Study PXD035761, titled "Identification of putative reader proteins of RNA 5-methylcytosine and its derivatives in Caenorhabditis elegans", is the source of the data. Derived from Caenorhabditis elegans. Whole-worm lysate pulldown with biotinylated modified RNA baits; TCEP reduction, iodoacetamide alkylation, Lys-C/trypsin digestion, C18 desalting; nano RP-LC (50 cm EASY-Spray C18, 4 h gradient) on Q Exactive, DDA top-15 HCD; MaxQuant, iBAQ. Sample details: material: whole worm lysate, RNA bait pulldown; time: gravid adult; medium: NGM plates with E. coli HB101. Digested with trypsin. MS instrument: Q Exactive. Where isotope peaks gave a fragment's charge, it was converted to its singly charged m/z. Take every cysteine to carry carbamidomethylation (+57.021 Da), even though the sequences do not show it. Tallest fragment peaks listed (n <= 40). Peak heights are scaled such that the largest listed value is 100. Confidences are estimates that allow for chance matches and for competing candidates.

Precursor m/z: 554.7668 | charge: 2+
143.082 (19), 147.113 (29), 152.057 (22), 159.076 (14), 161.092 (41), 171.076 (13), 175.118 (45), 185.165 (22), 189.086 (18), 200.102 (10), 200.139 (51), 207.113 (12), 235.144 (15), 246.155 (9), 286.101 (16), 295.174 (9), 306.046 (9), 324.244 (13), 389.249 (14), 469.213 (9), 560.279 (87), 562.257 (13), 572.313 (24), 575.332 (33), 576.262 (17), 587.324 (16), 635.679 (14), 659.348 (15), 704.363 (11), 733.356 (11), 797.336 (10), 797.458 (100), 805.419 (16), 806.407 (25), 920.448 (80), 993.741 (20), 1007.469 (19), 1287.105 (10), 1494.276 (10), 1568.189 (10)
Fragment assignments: y1+ +R at 175.12, y3+ +LT at 389.25, y4+ +W at 575.33, y5+ +E at 704.36, y6+ +T at 805.42, y7+ +D at 920.45, y8+ +S at 1007.47, b2+ +TS at 189.09, b2-H2O+ at 171.08, b3-H2O+ at 286.10, a2+ at 161.09
Sequence: TSDTEWLTR
Chance of being right: 99%
Theoretical neutral mass: 1107.5197 Da
Bond coverage: 7 of 8
Source protein: 1-phosphatidylinositol-5-phosphate 4-kinase (ppk-2, Q9BL73)
Location: 257-265
Organism: Caenorhabditis elegans
Observed mass: 1107.519 Da